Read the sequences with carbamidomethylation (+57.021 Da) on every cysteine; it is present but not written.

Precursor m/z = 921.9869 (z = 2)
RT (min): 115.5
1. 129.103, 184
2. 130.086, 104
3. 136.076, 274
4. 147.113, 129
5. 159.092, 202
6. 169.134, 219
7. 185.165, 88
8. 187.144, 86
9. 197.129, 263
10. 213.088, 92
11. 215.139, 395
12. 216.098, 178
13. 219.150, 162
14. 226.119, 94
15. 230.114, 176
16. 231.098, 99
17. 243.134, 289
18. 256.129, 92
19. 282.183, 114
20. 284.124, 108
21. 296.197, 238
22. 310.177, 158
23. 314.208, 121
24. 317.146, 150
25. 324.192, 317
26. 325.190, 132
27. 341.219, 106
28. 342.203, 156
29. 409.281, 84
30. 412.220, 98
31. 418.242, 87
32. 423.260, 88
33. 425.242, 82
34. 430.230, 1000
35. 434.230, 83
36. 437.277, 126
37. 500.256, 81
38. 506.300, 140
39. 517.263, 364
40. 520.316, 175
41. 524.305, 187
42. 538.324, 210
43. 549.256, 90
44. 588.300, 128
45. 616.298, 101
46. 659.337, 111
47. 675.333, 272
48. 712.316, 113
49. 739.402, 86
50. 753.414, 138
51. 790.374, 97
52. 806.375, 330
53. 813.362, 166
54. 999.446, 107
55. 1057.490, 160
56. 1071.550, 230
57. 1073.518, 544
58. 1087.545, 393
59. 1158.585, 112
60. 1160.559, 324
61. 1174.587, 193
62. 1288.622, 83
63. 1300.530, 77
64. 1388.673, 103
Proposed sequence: EIVLTQSPALMAASPGEK at M+1 - favoured; else QIVLTQSPAVMSASPGEK - outside chance
Different peptides fit this precursor.
Marked peaks (top candidate): y1 147.113 | y4 430.230 | y5 517.263 | y6 588.300 | y7 659.337 | y8 790.374 | y11 1071.550 | y12 1158.585 | b2 243.134 | b3 342.203 | y1-H2O 129.103 | y1-NH3 130.086 | y4-H2O 412.220 | b3-H2O 324.192 | b4-H2O 437.277 | b5-H2O 538.324 | b7-H2O 753.414 | a2 215.139 | a3 314.208 | int(AAS) 230.114 | int(SPA) 256.129 | int(PAL) 282.183 | int(PGE) 284.124 | int(TQS) 317.146

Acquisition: Protease used: trypsin. Which instrument and fragmentation? Q Exactive HF and HCD.